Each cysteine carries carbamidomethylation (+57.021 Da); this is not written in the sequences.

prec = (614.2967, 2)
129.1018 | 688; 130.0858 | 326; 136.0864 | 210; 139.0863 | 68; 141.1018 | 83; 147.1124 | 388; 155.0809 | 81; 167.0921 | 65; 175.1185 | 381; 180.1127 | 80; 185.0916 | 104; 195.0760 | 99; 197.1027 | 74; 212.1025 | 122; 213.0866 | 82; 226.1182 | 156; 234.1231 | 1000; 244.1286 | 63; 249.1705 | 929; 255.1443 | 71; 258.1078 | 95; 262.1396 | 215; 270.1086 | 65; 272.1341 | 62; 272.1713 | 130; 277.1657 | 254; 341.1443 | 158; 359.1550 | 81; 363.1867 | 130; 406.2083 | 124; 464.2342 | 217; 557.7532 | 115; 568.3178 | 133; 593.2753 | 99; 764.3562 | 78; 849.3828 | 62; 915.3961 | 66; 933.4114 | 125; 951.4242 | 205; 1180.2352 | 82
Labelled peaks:
y1 147.1124
y2 262.1396
y3 363.1867
y4 464.2342
y5 593.2753
y8 951.4242
b2 277.1657
b3 406.2083
b6 764.3562
y1-H2O 129.1018
y1-NH3 130.0858
y2-H2O 244.1286
y8-H2O 933.4114
a2 249.1705
internal-QE 258.1078
internal-ETQ-H2O 341.1443
internal-ETQ 359.1550
Peptide matches:
#1 (+26)-IHETQETTDK, 80%

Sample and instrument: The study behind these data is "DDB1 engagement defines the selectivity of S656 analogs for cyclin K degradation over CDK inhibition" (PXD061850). The sample comes from Homo sapiens. The study characterises S656, a molecular glue degrader that drives CRL4-dependent degradation of cyclin K, found in a phenotypic screen of primary acute myeloid leukemia specimens. Whole-proteome mass spectrometry compared OCI-AML5 cells treated for 5 hours with 8 µM S656 or DMSO vehicle in biological triplicate. Sample conditions: strain: OCI-AML5; material: cells. Proteolytic enzyme: trypsin. The mass spectrometer used was Q Exactive HF, with HCD as the fragmentation method.